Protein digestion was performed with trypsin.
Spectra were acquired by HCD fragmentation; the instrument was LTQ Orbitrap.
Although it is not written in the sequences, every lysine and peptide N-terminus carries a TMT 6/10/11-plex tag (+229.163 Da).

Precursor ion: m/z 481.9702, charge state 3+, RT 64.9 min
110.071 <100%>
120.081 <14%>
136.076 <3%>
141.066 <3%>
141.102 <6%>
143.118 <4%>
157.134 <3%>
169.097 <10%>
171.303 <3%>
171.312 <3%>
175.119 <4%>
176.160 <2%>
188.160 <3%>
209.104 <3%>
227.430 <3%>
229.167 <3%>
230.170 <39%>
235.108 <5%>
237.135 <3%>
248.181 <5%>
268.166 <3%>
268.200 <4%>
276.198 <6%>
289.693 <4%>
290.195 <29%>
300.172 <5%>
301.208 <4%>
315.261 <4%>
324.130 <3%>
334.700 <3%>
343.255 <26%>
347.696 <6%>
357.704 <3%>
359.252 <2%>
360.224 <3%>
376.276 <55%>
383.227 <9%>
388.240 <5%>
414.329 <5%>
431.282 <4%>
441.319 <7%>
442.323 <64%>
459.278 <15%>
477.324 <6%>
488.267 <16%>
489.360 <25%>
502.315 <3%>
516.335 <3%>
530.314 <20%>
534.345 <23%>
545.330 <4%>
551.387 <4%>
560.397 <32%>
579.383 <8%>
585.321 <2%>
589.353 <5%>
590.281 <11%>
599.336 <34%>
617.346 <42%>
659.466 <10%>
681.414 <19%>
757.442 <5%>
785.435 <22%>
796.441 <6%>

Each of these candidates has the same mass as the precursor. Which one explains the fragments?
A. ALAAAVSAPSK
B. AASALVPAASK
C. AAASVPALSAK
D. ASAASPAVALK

Option D: ASAASPAVALK. Ion types: b and y; matched: 2 for A, 5 for B, 4 for C and 10 for D.

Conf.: 99%
Ions assigned: [(230.170, "intact tag"), (268.166, "PAV internal"), (301.208, "b1+"), (359.252, "y1-NH3+"), (376.276, "y1+"), (388.240, "b2+"), (431.282, "a3+"), (459.278, "b3+"), (489.360, "y2+"), (502.315, "a4+"), (530.314, "b4+"), (560.397, "y3+"), (589.353, "a5+"), (599.336, "b5-H2O+"), (617.346, "b5+"), (659.466, "y4+"), (757.442, "a7+"), (785.435, "b7+")]